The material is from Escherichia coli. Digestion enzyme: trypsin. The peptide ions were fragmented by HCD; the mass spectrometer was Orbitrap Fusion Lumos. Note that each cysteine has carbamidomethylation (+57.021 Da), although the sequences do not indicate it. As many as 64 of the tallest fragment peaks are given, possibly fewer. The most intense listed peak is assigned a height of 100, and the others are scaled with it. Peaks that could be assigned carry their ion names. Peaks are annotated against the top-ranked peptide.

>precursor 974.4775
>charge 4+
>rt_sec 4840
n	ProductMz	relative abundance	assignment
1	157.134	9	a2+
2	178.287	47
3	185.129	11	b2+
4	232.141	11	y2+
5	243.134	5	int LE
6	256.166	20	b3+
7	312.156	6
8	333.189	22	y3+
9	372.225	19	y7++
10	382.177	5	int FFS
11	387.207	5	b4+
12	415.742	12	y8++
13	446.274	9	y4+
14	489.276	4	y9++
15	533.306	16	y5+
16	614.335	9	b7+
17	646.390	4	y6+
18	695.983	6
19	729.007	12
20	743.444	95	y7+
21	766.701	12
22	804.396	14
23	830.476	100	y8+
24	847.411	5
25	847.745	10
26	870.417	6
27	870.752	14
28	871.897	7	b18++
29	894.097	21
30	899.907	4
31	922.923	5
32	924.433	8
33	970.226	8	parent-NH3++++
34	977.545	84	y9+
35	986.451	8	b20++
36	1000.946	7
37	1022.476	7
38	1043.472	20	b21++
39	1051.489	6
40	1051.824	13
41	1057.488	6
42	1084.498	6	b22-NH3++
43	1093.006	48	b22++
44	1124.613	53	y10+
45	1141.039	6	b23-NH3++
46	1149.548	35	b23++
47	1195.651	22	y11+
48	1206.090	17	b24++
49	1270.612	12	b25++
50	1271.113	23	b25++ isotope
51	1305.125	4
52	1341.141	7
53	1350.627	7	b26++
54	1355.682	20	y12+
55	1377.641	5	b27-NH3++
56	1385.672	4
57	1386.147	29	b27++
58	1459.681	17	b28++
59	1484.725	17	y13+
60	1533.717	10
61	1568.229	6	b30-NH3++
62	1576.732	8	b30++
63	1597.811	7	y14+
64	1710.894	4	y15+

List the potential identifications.
ALAMGGIFGGEHSGVNDETQNVLLECAFFSPLSITGR - secure

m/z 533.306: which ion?
Ion: y5+. m/z: 533.306. Corresponds to the last 5 residues (SITGR), charge 1+.

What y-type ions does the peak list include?
y2, y3, y4, y5, y6, y7, y8, y9, y10, y11, y12, y13, y14 and y15.

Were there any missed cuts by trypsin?
Zero missed sites.